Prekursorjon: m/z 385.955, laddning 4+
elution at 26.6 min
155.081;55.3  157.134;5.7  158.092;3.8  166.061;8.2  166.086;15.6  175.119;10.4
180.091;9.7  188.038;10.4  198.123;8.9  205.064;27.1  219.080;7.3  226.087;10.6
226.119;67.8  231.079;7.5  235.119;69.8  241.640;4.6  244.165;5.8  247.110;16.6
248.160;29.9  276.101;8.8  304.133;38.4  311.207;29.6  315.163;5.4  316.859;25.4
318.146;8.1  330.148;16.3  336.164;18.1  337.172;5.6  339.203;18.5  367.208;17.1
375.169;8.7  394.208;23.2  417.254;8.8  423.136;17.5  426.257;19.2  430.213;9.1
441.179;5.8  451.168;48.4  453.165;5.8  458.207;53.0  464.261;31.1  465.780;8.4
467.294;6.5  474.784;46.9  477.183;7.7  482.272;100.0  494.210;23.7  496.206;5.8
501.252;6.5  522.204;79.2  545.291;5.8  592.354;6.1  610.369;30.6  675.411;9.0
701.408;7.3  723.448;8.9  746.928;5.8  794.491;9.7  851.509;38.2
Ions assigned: 155.081 int. PG, 205.064 b2, 219.080 int. M(+15.99)A, 226.119 int. APG, 235.119 int. PH, 241.640 y4 2+, 247.110 int. M(+15.99)V, 248.160 y2, 304.133 b3, 316.859 y9 3+, 318.146 int. VM(+15.99)A, 336.164 int. PHT, 339.203 int. PGAI, 367.208 y3-H2O, 417.254 y8-H2O 2+, 426.257 y8 2+, 451.168 b4, 458.207 b5-CH4SO, 464.261 y4-H2O, 465.780 y9-H2O 2+, 467.294 int. PGAIK, 474.784 y9 2+, 482.272 y4, 494.210 a5, 522.204 b5, 592.354 y5-H2O, 610.369 y5, 723.448 y6, 794.491 y7, 851.509 y8
Ranked matches: {"GM(+15.99)VM(+15.99)AAPGAIKPHTK": "99%"}
PTMs: oxidation on M2 and oxidation on M4 | Intensity explained: 77% | Cleavages seen: 11 of 14 | From protein: Elongation factor Tu, apicoplast (tufA, D2WLI9) | Precursor neutral mass: 1539.791 Da | Order taken from the database: G1-M2, P12-H13, T14-K15

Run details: Protease used: trypsin. Acquisition instrument: Q Exactive.